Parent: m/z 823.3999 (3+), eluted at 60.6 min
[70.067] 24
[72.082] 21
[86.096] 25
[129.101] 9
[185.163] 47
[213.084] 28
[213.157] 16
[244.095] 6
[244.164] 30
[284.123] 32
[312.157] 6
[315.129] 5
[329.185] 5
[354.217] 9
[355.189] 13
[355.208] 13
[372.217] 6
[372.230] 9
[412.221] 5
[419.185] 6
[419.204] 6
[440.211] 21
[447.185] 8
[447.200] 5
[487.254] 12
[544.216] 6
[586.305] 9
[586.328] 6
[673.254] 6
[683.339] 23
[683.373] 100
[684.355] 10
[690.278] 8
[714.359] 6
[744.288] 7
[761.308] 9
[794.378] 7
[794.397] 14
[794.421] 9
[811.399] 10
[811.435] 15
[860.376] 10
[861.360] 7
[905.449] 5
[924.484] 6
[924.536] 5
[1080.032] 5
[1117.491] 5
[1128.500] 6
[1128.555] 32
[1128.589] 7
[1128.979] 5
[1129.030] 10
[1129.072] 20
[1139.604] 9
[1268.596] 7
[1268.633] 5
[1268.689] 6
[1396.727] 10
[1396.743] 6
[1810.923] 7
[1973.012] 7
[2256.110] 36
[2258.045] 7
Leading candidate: no reliable match

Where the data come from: Cells removed by repeated centrifugation and 0.45 µm filtration; vesicles pelleted by ultracentrifugation. Pellets lysed by pressure in n-propanol/ammonium bicarbonate; pressure-cycling trypsin digestion; C18 nano-LC 180 min gradient, TripleTOF 5600 data-dependent MS/MS. Experimental condition: organism: Lactobacillus reuteri; strain: ATCC 23272; material: cell pellet; time: 60 h growth; medium: MRS broth, anaerobic. Digestion: trypsin. Data acquired on TripleTOF 5600.